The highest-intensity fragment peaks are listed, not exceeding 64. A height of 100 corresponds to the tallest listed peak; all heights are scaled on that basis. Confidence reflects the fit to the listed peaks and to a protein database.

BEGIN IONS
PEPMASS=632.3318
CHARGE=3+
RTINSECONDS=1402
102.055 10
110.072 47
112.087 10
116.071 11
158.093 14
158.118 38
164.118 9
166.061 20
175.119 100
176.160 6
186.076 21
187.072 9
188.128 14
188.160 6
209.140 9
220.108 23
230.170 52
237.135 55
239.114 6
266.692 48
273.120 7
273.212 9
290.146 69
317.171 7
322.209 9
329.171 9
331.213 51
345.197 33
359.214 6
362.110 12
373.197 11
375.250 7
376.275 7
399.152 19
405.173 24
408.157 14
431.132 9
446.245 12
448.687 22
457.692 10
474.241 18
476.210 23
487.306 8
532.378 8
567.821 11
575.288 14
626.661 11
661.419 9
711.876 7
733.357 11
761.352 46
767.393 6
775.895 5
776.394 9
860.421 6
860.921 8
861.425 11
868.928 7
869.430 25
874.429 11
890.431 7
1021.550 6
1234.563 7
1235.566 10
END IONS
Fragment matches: 175.119 y1 | 532.378 y2 | 266.692 y2²⁺ | 661.419 y3 | 331.213 y3²⁺ | 1021.550 y7 | 567.821 y8²⁺ | 775.895 y12²⁺ | 345.197 b1 | 474.241 b2 | 575.288 b3 | 761.352 b5 | 874.429 b6 | 1234.563 b10 | 158.093 y1-NH3 | 322.209 y3-H2O²⁺ | 446.245 a2 | 733.357 a5 | 626.661 prec-NH3³⁺ | 102.055 E immonium | 112.087 R-NH3 immonium | 230.170 tag ion | 776.394 y12²⁺ M+1 | 1235.566 b10 M+1
Sequences that fit:
  (+229.16)-DETGELSSADEK(+229.16)R (0.99)
PTMs: a TMT 6/10/11-plex tag on the N-terminus and a TMT 6/10/11-plex tag on K12; Molecular formula: C72[13C]8H133N19[15N]2O31; Theoretical neutral mass: 1893.9685 Da; Source protein: Regulator of nonsense transcripts 1 (Upf1, Q9EPU0); Measured neutral mass: 1893.974 Da

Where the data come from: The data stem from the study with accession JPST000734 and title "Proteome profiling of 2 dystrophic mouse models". Organism: Mus musculus. Sample conditions: strain: C57BL/6 background; material: tibialis anterior muscle; health: mixed: healthy and Duchenne muscular dystrophy models; time: 80 weeks of age; multiplexed genotypes: wild type, mdx, mdx52 (3 mice each); fraction: IEF fraction 23. The protease used was trypsin. Setup: Q Exactive, HCD.